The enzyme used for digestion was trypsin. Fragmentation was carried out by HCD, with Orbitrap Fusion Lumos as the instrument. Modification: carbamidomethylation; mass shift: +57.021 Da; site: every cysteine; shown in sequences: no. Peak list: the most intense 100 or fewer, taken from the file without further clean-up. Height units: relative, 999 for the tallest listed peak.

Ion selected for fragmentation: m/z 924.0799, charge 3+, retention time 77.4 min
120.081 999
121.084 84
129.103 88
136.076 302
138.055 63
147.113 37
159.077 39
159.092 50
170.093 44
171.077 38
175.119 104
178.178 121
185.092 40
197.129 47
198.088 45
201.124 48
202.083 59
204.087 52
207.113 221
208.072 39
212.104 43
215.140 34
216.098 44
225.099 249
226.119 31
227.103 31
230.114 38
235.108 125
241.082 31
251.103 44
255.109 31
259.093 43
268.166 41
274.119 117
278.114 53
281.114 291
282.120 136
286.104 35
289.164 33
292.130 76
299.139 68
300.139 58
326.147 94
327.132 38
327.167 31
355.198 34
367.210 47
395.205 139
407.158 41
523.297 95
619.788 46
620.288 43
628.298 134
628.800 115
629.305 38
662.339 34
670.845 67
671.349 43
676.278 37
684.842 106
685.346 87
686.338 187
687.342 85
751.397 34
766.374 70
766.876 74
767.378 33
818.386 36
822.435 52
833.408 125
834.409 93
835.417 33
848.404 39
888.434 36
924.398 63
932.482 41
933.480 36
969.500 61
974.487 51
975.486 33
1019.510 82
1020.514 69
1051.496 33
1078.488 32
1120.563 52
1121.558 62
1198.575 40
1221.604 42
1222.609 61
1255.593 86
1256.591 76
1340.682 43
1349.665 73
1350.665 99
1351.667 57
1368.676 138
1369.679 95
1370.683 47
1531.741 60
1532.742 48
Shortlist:
1. SHGLKPMAFNDGIYYNSDTSFGSFD (0.99)
Modifications: none | Molecular formula: C124H172N30O41S | Theoretical neutral mass: 2769.2017 Da | Matched intensity: 59% | Backbone bonds with an ion: 11 of 24 | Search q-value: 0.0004 | Order taken from the database: S1-H2, G3-L4, P6-M7, N10-D11, Y15-S23, F24-D25
Ion assignments:
Imm-F 120.081
Imm-Y 136.076
y2 281.114
b2 225.099
int(SF-CO) 207.113
b4 395.205
b13 1368.676
b12++ 628.298
int(SF) 235.108
int(SFG-H2O) 274.119
b12++ isotope 628.800
b13++ 684.842
b13-H2O 1350.665
b5 523.297
b13 isotope 1369.679
b13++ isotope 685.346
b12 1255.593
Imm-F isotope 121.084
b12 isotope 1256.591
int(SFG) 292.130
b14++ isotope 766.876
b14++ 766.374
b9 969.500
b14 1531.741
int(NS) 202.083
int(PMA) 300.139
b13-H2O isotope 1351.667
int(YN) 278.114
b8 822.435
b14 isotope 1532.742
b13 2nd isotope 1370.683
a4 367.210
b12-NH3++ 619.788
a13 1340.682
b12-NH3++ isotope 620.288
y4-H2O 407.158
b11 1198.575
b12++ 2nd isotope 629.305
int(PMAFND) 676.278
b7 751.397
b14++ 2nd isotope 767.378